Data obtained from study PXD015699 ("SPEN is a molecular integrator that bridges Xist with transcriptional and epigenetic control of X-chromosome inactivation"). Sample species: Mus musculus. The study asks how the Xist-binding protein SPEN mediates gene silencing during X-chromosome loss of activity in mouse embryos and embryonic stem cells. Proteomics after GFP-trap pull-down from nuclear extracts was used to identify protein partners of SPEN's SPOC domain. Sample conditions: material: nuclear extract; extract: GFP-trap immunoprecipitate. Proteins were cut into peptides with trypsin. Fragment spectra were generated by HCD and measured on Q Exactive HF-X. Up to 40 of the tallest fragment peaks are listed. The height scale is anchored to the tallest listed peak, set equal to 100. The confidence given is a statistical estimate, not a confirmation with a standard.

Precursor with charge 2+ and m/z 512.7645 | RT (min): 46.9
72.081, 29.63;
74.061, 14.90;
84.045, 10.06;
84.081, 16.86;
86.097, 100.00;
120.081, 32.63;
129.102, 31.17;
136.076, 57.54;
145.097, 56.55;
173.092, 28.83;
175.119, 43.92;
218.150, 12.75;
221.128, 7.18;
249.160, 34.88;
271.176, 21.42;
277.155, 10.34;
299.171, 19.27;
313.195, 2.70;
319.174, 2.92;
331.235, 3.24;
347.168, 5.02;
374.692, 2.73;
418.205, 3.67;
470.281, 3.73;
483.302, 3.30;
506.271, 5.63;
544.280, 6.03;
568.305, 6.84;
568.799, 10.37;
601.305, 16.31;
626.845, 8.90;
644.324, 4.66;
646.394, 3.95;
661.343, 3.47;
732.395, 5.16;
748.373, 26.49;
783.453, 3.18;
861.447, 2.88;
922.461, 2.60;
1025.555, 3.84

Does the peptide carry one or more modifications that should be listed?
None.

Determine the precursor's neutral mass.
1023.514 Da, calculated as (m/z − 1.00728) × 2.

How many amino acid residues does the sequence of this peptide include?
Residues: 9.

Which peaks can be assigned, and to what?
175.119 = y1; 319.174 = y3; 544.280 = y5; 601.305 = y6; 748.373 = y7; 374.692 = y7++; 861.447 = y8; 277.155 = b2; 249.160 = a2; 84.045 = imm. Q-NH3; 86.097 = imm. L/I; 120.081 = imm. F; 136.076 = imm. Y

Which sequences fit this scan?
#1 YLFGPQGSR (prob. 99%)
Probable co-eluting peptide: TAIVQNQHLAMLAK, charge 3, m/z 513.29; its peaks: 173.092 = b2; 218.150 = y2; 331.235 = y3; 646.394 = y6; 783.453 = y7; 1025.555 = y9